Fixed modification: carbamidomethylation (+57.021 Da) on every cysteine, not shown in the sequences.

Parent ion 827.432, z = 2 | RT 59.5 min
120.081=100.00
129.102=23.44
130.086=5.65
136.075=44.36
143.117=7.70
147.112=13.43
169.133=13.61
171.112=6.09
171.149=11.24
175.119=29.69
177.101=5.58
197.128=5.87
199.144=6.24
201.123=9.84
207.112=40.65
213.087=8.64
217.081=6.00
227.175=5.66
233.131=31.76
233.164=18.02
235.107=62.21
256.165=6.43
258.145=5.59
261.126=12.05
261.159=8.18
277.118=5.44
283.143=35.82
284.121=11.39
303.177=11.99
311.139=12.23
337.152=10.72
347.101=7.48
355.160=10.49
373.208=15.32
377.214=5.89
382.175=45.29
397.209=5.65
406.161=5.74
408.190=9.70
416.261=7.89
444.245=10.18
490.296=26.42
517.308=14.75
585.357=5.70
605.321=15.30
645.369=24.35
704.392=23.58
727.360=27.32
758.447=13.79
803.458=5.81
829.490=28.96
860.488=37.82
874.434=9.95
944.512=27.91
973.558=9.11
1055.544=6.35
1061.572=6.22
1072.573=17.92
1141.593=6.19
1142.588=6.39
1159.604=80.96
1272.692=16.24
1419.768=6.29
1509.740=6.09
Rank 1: SFFISQDAIQTIQR
Probability correct: 99%
Other candidates: none
Modifications: none; Molecular formula: C74H116N20O23; Intensity explained: 52%; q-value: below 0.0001; Measured neutral mass: 1652.849 Da
Peak labels:
120.081=100.00 Imm-F
129.102=23.44 unassigned
130.086=5.65 unassigned
136.075=44.36 unassigned
143.117=7.70 unassigned
147.112=13.43 unassigned
169.133=13.61 unassigned
171.112=6.09 unassigned
171.149=11.24 unassigned
175.119=29.69 y1
177.101=5.58 unassigned
197.128=5.87 unassigned
199.144=6.24 unassigned
201.123=9.84 int IS
207.112=40.65 a2
213.087=8.64 unassigned
217.081=6.00 unassigned
227.175=5.66 unassigned
233.131=31.76 unassigned
233.164=18.02 int FI-28
235.107=62.21 b2
256.165=6.43 unassigned
258.145=5.59 unassigned
261.126=12.05 unassigned
261.159=8.18 int FI
277.118=5.44 unassigned
283.143=35.82 unassigned
284.121=11.39 unassigned
303.177=11.99 y2
311.139=12.23 unassigned
337.152=10.72 unassigned
347.101=7.48 unassigned
355.160=10.49 unassigned
373.208=15.32 unassigned
377.214=5.89 unassigned
382.175=45.29 b3
397.209=5.65 unassigned
406.161=5.74 unassigned
408.190=9.70 unassigned
416.261=7.89 y3
444.245=10.18 unassigned
490.296=26.42 unassigned
517.308=14.75 y4
585.357=5.70 unassigned
605.321=15.30 unassigned
645.369=24.35 y5
704.392=23.58 unassigned
727.360=27.32 unassigned
758.447=13.79 y6
803.458=5.81 unassigned
829.490=28.96 y7
860.488=37.82 unassigned
874.434=9.95 unassigned
944.512=27.91 y8
973.558=9.11 unassigned
1055.544=6.35 y9-17
1061.572=6.22 unassigned
1072.573=17.92 y9
1141.593=6.19 y10-18
1142.588=6.39 y10-17
1159.604=80.96 y10
1272.692=16.24 y11
1419.768=6.29 y12
1509.740=6.09 unassigned
Apparently also in the isolation window: FYADCVSKYDEELGVVDITTR, charge 3, m/z 827.40; its peaks: b2 311.139, y3 377.214, y4 490.296, y5 605.321, y6 704.392, y7 803.458, y8 860.488, y13 1509.740

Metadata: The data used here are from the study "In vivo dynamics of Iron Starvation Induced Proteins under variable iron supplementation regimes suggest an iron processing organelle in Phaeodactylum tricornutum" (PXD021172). The sample material stems from Phaeodactylum tricornutum. Experimental condition: material: cells. Proteins were subjected to digestion with trypsin. Recorded on Q Exactive Plus.